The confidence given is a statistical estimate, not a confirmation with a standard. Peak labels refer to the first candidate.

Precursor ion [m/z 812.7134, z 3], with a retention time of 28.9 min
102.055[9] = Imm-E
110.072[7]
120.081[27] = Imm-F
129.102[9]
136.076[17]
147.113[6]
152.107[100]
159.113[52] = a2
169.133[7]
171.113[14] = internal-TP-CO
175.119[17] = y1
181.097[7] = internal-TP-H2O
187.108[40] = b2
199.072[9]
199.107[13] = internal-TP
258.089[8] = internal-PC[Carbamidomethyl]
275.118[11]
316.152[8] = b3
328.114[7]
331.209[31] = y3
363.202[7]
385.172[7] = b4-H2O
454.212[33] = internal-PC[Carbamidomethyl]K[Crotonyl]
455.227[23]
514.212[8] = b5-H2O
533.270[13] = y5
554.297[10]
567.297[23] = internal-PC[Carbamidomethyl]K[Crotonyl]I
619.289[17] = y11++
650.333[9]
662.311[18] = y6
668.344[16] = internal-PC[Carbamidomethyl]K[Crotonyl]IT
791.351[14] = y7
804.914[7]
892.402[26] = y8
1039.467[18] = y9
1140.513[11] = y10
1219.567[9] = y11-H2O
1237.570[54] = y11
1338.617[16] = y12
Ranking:
  SVESEPC[Carbamidomethyl]K[Crotonyl]ITPTFTEESDGVR, probability 0.99
Modifications: carbamidomethylation on C7 and crotonylation on K8 | Elemental formula: C103H162N26O40S | Mass error: +0.9 ppm | Bonds covered: 12 of 20 | From protein: UPF0381 protein YfcZ (yfcZ, P0AD33) | Protein positions: 53-73 | Protein's organism: Escherichia coli | Precursor neutral mass: 2435.118 Da | Order not shown by the fragments: S1-V2, S4-I9, S17-D18, G19-V20

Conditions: In terms of species, the sample is from Escherichia coli. The proteins had been digested by trypsin. Note that the data were acquired on Q Exactive with HCD fragmentation.